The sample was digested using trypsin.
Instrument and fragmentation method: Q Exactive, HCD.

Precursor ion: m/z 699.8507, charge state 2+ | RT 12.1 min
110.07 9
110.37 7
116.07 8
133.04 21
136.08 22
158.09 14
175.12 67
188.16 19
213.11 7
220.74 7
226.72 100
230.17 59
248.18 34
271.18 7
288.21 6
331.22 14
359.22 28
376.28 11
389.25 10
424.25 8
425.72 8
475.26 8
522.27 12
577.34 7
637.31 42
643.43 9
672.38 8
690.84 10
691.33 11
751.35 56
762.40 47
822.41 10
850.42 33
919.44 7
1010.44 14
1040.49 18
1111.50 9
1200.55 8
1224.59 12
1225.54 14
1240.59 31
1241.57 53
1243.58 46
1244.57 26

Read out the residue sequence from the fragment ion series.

Precursor m/z 699.8507 at 2+ works out to 1397.687 Da neutral mass.

The y ions, taken from the C-terminus, build up from water plus a proton (19.018):
y1 175.12: +156.10 = R
y2 288.21: +113.09 = L/I
y3 389.25: +101.04 = T
y? 762.40: +373.15 = residues not identified by this step
y? 1040.49: +278.09 = a gap that could be D + Y, or F + M, or M + M(+15.99)
From the last y ion to the intact peptide (MH+): 358.20 = E with the terminal +229.16

b series read N-terminus first; origin at a proton (1.007):
b1 359.22: +358.21 = E with the terminal +229.16
b2 522.27: +163.05 = Y
b3 637.31: +115.04 = D
b4 751.35: +114.04 = N
b5 850.42: +99.07 = V
b6 1010.44: +160.02 = C(+57.02)
b7 1111.50: +101.06 = T
b8 1224.59: +113.09 = L/I
Difference between MH+ less water and the last b ion: 156.09 = R

Result: [TMT6plex]-EYDNVC[Carbamidomethyl]TLR, 1397.681 Da (calculated). The masses do not tell L from I, so that choice is not read from the ladders.

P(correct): 0.90
Annotated peaks: y1+ at 175.12, intact tag at 230.17, b4+ at 751.35, y6+ at 762.40, b3+ at 637.31, b5+ at 850.42, b1+ at 359.22, immonium Y at 136.08, immonium C(cam) at 133.04, y8+ at 1040.49, b6+ at 1010.44, y1-NH3+ at 158.09, a1+ at 331.22, b2+ at 522.27, b8+ at 1224.59, parent-NH3++ at 691.33, y3+ at 389.25, parent-H2O++ at 690.84, b7+ at 1111.50, y2-NH3+ at 271.18, y2+ at 288.21